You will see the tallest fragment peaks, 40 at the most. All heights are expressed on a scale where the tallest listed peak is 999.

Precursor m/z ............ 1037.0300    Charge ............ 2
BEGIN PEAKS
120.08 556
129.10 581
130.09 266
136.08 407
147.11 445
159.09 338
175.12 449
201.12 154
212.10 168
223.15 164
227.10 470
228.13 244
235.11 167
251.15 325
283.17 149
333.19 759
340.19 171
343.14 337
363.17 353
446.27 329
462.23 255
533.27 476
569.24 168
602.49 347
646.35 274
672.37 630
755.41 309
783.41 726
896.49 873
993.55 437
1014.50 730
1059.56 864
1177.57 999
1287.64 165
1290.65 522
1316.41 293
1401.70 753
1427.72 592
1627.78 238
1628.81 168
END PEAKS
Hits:
#1 SFQVALHIYPMNPEIWK (confident, 99%)
Modified residues: none; Monoisotopic mass: 2072.0554 Da; Intensity explained: 87%; From protein: Tetratricopeptide repeat protein 33 (TTC33, Q6PID6); Measured neutral mass: 2072.045 Da; Order not fixed by the main ion series: S1-F2, P10-M11, P13-E14
Peak labels:
BEGIN PEAKS
120.08 556 immonium F
129.10 581 y1-H2O
130.09 266 y1-NH3
136.08 407 immonium Y
147.11 445 y1
159.09 338 immonium W
175.12 449 unassigned
201.12 154 unassigned
212.10 168 int(NP)
223.15 164 int(LH-CO)
227.10 470 int(PE)
228.13 244 int(QV)
235.11 167 b2
251.15 325 int(LH)
283.17 149 unassigned
333.19 759 y2
340.19 171 int(PEI)
343.14 337 int(PMN)
363.17 353 b3
446.27 329 y3
462.23 255 b4
533.27 476 b5
569.24 168 unassigned
602.49 347 unassigned
646.35 274 b6
672.37 630 y5
755.41 309 a7
783.41 726 b7
896.49 873 b8
993.55 437 unassigned
1014.50 730 y8
1059.56 864 b9
1177.57 999 y9
1287.64 165 b11
1290.65 522 y10
1316.41 293 unassigned
1401.70 753 b12
1427.72 592 y11
1627.78 238 b14
1628.81 168 unassigned
END PEAKS

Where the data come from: The sample under study is from Homo sapiens. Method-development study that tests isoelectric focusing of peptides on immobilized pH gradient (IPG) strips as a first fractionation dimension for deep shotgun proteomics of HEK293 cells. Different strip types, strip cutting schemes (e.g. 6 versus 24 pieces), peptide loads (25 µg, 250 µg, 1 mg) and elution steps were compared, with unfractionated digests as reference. Cleaved with trypsin. MS2 fragmentation method: HCD.